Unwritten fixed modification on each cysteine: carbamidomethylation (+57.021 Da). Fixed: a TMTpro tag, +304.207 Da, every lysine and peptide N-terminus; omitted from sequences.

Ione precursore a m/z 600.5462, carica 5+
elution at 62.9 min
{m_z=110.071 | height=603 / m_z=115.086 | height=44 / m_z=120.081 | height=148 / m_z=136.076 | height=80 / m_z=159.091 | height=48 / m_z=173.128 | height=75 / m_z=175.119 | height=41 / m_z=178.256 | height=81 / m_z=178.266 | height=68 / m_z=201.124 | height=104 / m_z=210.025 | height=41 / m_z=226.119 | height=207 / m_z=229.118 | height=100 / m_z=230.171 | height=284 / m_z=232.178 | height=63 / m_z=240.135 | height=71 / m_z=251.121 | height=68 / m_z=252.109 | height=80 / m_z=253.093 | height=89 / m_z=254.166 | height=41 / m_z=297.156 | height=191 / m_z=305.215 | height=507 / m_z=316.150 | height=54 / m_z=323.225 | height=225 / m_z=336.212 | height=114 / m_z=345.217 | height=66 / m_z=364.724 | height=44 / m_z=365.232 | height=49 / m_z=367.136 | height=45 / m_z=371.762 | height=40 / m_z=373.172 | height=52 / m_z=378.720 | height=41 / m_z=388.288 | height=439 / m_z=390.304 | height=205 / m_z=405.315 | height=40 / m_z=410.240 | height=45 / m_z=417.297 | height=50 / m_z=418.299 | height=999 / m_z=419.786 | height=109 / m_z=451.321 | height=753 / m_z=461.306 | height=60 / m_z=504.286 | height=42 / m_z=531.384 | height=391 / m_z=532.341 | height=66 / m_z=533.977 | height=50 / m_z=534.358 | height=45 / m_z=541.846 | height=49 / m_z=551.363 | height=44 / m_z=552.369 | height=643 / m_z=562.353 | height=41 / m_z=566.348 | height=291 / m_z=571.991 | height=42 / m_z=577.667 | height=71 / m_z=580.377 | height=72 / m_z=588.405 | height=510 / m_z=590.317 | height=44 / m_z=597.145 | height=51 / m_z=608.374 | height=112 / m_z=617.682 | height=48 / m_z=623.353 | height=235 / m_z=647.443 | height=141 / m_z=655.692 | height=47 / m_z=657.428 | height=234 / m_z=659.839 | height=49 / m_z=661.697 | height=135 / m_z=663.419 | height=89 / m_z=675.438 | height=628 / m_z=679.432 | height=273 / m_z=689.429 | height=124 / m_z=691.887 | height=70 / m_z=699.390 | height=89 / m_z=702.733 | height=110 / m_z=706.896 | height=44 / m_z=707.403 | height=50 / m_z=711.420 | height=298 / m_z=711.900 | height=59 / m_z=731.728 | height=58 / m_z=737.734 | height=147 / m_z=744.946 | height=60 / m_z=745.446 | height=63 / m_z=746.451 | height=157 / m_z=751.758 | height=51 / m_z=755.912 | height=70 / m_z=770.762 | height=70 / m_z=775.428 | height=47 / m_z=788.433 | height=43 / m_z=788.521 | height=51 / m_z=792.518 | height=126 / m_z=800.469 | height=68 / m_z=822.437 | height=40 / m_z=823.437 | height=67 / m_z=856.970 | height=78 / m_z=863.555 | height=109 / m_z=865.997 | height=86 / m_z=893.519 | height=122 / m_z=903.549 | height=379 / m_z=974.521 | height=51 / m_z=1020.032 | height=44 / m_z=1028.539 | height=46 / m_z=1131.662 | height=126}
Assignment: LLGSLDIDHNQYKFGHTK, 99%
Chemical formula: C118[13C]21H219N29[15N]6O37; Intensity explained: 67%; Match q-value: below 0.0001; Neutral mass: 2997.695 Da; Residues the ladder does not order: none
What each peak is:
451.32 → y1
552.37 → y2
689.43 → y3
345.22 → y3++
746.45 → y4
893.52 → y5
663.42 → y6++
744.95 → y7++
866.00 → y9++
577.67 → y9+++
623.35 → y10+++
661.70 → y11+++
699.39 → y12+++
737.73 → y13+++
775.43 → y14+++
418.30 → b1
531.38 → b2
588.41 → b3
675.44 → b4
788.52 → b5
903.55 → b6
1131.66 → b8
691.89 → b10++
755.91 → b11++
702.73 → b13+++
751.76 → b14+++
770.76 → b15+++
534.36 → y2-H2O
336.21 → y3-H2O++
364.72 → y4-H2O++
800.47 → y8-NH3++
657.43 → b4-H2O
390.30 → a1
647.44 → a4
597.15 → precursor-NH3^5
173.13 → SL-CO internal
201.12 → SL internal
229.12 → LD internal
252.11 → HN internal
253.09 → DH internal
316.15 → SLD internal
367.14 → DHN internal
373.17 → GSLD internal
580.38 → KF internal
110.07 → H immonium
120.08 → F immonium
136.08 → Y immonium
305.22 → whole tag
745.45 → y7++ 13C

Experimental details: The sample is from Mus musculus. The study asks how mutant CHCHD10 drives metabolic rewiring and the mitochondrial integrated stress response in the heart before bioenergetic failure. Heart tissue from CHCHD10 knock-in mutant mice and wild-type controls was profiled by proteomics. Enzyme: trypsin. Fragmentation was carried out by HCD, with Orbitrap Fusion Lumos as the instrument.